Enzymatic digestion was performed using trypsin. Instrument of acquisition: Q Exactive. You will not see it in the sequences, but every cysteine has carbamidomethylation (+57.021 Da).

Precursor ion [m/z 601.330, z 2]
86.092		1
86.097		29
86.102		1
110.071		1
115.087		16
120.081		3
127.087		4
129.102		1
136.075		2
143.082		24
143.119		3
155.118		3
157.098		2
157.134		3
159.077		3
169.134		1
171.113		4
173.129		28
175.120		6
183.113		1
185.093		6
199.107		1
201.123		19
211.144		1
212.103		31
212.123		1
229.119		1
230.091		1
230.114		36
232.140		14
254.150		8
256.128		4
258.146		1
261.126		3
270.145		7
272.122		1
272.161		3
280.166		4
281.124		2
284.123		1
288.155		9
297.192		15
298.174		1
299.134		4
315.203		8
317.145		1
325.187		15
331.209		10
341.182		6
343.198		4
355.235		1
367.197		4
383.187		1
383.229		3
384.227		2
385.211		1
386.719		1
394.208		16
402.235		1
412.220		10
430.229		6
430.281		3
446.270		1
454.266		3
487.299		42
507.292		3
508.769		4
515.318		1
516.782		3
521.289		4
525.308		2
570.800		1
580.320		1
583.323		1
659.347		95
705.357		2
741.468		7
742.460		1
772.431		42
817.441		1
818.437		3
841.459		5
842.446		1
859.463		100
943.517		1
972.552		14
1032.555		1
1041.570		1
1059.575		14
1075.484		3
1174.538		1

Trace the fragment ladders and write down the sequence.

The precursor's neutral mass is 1200.645 Da, given m/z 601.330 and charge 2+.

In the y series, reading runs from the C-terminus and begins at water plus a proton (19.018):
y1 175.120: +156.102 = R
y2 232.140: +57.020 = G
y3 331.209: +99.069 = V
y4 430.281: +99.072 = V
y5 487.299: +57.018 = G
y7 659.347: +172.048 = perhaps D + G (order unknown)
y9 859.463: +200.116 = perhaps L/I + S, or T + V (order unknown)
y10 972.552: +113.089 = L/I
y11 1059.575: +87.023 = S
From the end of the y ladder to the whole peptide (MH+): 142.08 = a mass that would fit A + A

b ions, from the N-terminus, starting at a proton (1.007):
b2 143.082: +142.075 = a mass that would fit A + A
b3 230.114: +87.032 = S
b4 343.198: +113.084 = L/I

Sequence with mass gaps: [gap 142.075]SL[gap 200.116][gap 172.048]GVVGR. L = Leu or Ile.

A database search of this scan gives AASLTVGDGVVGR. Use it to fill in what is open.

142.075 = AA (calculated 142.074)
200.116 = TV (calculated 200.116)
172.048 = GD (calculated 172.048)
Calculated mass 1200.646 Da; observed 1200.645 Da.

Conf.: 0.99
Explained peaks: L/I immonium (86.097), a(2)+ (115.087), VG-CO internal (129.102), b(2)+ (143.082), VG internal (157.098), AS internal (159.077), SL-CO internal (173.129), y(1)+ (175.120), SL-H2O internal (183.113), SL internal (201.123), b(3)-H2O+ (212.103), b(3)+ (230.114), y(2)+ (232.140), ASL-H2O internal (254.150), TVG internal (258.146), VGD internal (272.122), ASL internal (272.161), a(4)+ (315.203), b(4)-H2O+ (325.187), y(3)+ (331.209), b(4)+ (343.198), y(4)+ (430.281), y(5)+ (487.299), y(11)-H2O++ (521.289), b(6)-H2O+ (525.308), y(7)+ (659.347), y(9)-H2O+ (841.459), y(9)+ (859.463), y(10)+ (972.552), y(11)-H2O+ (1041.570), y(11)+ (1059.575)